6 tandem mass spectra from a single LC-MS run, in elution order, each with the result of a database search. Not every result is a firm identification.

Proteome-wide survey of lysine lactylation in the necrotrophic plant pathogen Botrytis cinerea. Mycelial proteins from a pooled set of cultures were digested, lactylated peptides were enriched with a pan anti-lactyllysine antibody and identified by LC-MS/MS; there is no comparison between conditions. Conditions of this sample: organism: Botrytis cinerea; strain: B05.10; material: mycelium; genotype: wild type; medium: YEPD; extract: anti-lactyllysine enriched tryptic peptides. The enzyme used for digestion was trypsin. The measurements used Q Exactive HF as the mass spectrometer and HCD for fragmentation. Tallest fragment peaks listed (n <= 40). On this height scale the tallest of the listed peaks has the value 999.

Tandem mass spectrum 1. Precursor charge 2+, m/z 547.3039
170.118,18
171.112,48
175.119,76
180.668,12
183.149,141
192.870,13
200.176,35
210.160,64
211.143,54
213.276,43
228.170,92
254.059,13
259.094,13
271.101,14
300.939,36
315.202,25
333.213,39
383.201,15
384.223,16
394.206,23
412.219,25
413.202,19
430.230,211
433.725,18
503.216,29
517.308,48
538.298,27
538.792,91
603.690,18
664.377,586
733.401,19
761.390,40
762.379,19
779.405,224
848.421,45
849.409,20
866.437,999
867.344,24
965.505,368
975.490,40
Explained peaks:
y1+ 175.119
y3+ 517.308
y4+ 664.377
y5+ 779.405
y6+ 866.437
y6++ 433.725
y7+ 965.505
b2+ 228.170
b3+ 315.202
b4+ 430.230
y5-H2O+ 761.390
y5-NH3+ 762.379
y6-H2O+ 848.421
y6-NH3+ 849.409
b2-H2O+ 210.160
b2-NH3+ 211.143
b4-H2O+ 412.219
b4-NH3+ 413.202
a2+ 200.176
parent-H2O++ 538.298
parent-NH3++ 538.792
Plausible peptides:
1. KVSDFQK(+86.04)R (90%)
Mods: hydroxyisobutyrylation on K7
Theoretical neutral mass: 1092.5928 Da
Mass error: +0.4 ppm
Residues whose order the peaks leave open: Q6-K7

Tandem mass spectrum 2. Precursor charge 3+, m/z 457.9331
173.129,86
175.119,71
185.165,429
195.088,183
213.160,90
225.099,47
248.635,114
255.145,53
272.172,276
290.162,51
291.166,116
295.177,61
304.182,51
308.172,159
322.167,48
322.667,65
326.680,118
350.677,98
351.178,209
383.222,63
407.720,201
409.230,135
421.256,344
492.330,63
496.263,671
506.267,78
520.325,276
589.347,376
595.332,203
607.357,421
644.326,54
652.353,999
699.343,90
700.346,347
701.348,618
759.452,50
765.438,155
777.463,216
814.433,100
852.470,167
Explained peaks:
y1+ 175.119
y2+ 272.172
y3+ 409.230
y4+ 496.263
y4++ 248.635
y5+ 595.332
y6+ 652.353
y6++ 326.680
y7+ 765.438
y7++ 383.222
y8+ 852.470
b2+ 195.088
b3+ 308.172
b4+ 421.256
b5+ 520.325
b6+ 607.357
b6++ 304.182
b8+ 777.463
y2-NH3+ 255.145
b3-H2O+ 290.162
b6-H2O++ 295.177
b8-H2O+ 759.452
a5+ 492.330
int LV-CO 185.165
int LV 213.160
int SH 225.099
Plausible peptides:
1. HGLLVSLGVSHPR (99%)
Mods: none
Theoretical neutral mass: 1370.7783 Da
Mass error: -0.6 ppm
Termini: one end was not made by the enzyme
Residues whose order the peaks leave open: H1-G2

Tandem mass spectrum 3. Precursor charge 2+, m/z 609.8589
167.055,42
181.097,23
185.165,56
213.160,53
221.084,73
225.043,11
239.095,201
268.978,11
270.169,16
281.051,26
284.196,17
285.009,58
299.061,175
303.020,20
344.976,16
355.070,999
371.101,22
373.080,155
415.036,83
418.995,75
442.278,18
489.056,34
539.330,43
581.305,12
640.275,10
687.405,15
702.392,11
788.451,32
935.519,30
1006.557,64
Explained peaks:
y6+ 687.405
y7+ 788.451
y8+ 935.519
y9+ 1006.557
b2+ 213.160
b3+ 284.196
a2+ 185.165
Plausible peptides:
1. VLAFTAK(+86.04)ASPK (35%)

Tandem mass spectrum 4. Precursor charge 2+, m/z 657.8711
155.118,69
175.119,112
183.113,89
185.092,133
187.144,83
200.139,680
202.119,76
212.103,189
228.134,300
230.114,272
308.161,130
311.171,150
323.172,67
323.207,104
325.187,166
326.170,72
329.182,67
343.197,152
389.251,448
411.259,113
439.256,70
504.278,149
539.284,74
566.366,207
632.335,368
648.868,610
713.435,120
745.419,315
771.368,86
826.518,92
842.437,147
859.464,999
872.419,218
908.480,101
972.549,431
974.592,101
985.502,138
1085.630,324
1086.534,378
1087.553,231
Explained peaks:
y1+ 175.119
y2+ 389.251
y3+ 504.278
y4+ 632.335
y5+ 745.419
y6+ 859.464
y7+ 972.549
y8+ 1085.630
b2+ 230.114
b3+ 343.197
y6-NH3+ 842.437
b2-H2O+ 212.103
b3-H2O+ 325.187
b3-NH3+ 326.170
b4-NH3+ 439.256
b8-H2O+ 908.480
a2+ 202.119
parent-H2O++ 648.868
int IN-CO 200.139
int IN 228.134
Plausible peptides:
1. QTLINLQDK(+86.04)R (90%)
Mods: hydroxyisobutyrylation on K9
Theoretical neutral mass: 1313.7303 Da
Mass error: -2.0 ppm
Residues whose order the peaks leave open: Q1-T2

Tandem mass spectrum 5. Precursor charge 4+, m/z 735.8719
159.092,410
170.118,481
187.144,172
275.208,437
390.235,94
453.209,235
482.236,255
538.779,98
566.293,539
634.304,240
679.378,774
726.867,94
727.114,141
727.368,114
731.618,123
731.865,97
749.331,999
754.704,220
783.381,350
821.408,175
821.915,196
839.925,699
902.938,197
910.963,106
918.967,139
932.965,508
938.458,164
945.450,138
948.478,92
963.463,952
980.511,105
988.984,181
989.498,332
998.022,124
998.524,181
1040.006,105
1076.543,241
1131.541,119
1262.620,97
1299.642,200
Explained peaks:
y2+ 275.208
y3+ 390.235
y5+ 634.304
y6+ 749.331
y7+ 963.463
y7++ 482.236
y8+ 1076.543
y8++ 538.779
y9+ 1262.620
y12++ 821.408
y13++ 902.938
y14++ 938.458
y15++ 988.984
y18++ 1131.541
y18+++ 754.704
b4+ 453.209
b5+ 566.293
b6+ 679.378
b14++ 783.381
b15++ 839.925
b16++ 932.965
b17++ 989.498
y7-H2O+ 945.450
b17-H2O++ 980.511
parent-NH3++++ 731.618
immonium W 159.092
parent-NH3++++ iso1 731.865
y12++ iso1 821.915
Plausible peptides:
1. ISDHLLPSTTAYHEIWIK(+86.04)DEDDKK (90%)
Mods: hydroxyisobutyrylation on K18
Theoretical neutral mass: 2939.4553 Da
Mass error: +1.1 ppm
Residues whose order the peaks leave open: I1-H4, P7-T9, H13-E14, E20-D21

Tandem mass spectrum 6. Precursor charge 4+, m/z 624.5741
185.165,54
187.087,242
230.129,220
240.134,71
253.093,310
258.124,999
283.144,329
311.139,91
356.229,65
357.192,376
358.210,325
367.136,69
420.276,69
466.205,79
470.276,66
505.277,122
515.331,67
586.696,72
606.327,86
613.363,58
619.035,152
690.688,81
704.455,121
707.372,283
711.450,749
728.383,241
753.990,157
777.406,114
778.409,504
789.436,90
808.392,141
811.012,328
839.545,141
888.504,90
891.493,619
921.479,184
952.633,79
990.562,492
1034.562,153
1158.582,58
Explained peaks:
y6+ 789.436
y7+ 888.504
y17+++ 690.688
y18+++ 728.383
y19+++ 777.406
b2+ 311.139
a2+ 283.144
Plausible peptides:
1. YFLSRPEIGEEFHVELEK(+86.04)GK isolated at M+2 (30%)
2. YFLSRPEIGEEFHVELEKGK(+86.04) isolated at M+2 (10%)
Positional isomers that this scan does not fully resolve.